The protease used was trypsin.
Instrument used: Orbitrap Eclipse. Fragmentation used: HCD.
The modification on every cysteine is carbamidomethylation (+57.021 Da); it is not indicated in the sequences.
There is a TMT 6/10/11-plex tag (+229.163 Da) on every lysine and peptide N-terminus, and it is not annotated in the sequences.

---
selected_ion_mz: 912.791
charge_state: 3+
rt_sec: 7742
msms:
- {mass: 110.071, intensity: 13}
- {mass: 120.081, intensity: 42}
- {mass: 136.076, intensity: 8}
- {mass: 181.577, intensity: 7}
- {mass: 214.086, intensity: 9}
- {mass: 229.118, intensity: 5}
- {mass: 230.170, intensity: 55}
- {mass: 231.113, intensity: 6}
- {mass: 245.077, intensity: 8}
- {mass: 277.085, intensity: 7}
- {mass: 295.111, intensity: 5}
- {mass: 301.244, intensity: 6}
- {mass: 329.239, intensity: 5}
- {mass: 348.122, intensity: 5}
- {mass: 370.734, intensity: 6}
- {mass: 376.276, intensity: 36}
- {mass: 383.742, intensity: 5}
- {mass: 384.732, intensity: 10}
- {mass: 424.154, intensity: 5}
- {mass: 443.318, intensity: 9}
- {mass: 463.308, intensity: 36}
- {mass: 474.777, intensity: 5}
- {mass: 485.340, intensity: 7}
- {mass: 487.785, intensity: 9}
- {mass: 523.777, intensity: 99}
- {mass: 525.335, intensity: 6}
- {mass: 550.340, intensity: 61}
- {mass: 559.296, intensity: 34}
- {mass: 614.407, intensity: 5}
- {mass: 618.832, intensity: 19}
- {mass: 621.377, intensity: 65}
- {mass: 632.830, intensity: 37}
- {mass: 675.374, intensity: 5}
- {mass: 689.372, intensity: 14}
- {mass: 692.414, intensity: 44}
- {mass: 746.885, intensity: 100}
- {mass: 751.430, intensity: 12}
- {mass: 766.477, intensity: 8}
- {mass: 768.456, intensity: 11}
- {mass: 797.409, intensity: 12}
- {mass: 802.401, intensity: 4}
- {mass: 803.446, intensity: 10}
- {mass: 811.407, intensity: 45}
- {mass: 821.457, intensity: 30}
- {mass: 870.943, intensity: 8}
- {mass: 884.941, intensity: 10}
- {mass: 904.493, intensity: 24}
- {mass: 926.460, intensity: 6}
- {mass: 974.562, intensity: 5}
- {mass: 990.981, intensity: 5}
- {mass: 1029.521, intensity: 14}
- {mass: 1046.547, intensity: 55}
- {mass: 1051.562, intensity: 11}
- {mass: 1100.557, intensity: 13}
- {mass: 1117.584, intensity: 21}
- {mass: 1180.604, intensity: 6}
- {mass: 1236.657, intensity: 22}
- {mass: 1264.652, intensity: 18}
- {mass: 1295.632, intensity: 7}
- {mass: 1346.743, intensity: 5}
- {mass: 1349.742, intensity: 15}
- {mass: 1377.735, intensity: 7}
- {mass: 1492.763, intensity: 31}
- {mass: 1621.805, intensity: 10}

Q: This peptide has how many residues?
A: A total of 20 residues.

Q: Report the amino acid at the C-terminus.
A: The residue is lysine (K).

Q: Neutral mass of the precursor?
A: Using (m/z − 1.00728) × 3, the mass is 2735.351 Da.

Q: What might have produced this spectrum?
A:
* VRGPEYDAFLDEFM[Oxidation]EAASSK, probability 0.99

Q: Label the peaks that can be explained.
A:
120.081 immonium F
136.076 immonium Y
229.118 int. LD
230.170 tag ion
245.077 int. DE
277.085 int. M[Oxidation]E
295.111 int. FM[Oxidation]
301.244 a(1)
329.239 b(1)
348.122 int. M[Oxidation]EA
376.276 y(1)
384.732 b(5)^2
424.154 int. EFM[Oxidation]
463.308 y(2)
485.340 b(2)
523.777 b(7)^2
525.335 b(3)-NH3
550.340 y(3)
559.296 b(8)^2
621.377 y(4)
632.830 b(9)^2
689.372 b(10)^2
692.414 y(5)
746.885 b(11)^2
751.430 b(5)-NH3
768.456 b(5)
802.401 b(12)-H2O^2
803.446 y(6)-H2O
811.407 b(12)^2
821.457 y(6)
884.941 b(13)^2
904.493 y(7)-CH4SO
1029.521 b(7)-NH3
1046.547 b(7)
1051.562 y(8)-CH4SO
1100.557 b(8)-NH3
1117.584 b(8)
1180.604 y(9)-CH4SO
1236.657 a(9)
1264.652 b(9)
1295.632 y(10)-CH4SO
1349.742 a(10)
1377.735 b(10)
1492.763 b(11)
1621.805 b(12)

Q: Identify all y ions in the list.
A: y1, y2, y3, y4, y5 and y6.

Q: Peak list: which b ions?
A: b1, b2, b5, b7, b8, b9, b10, b11, b12 and b13.

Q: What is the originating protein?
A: NADP-dependent malic enzyme (Me1, P06801), residues 216 to 235.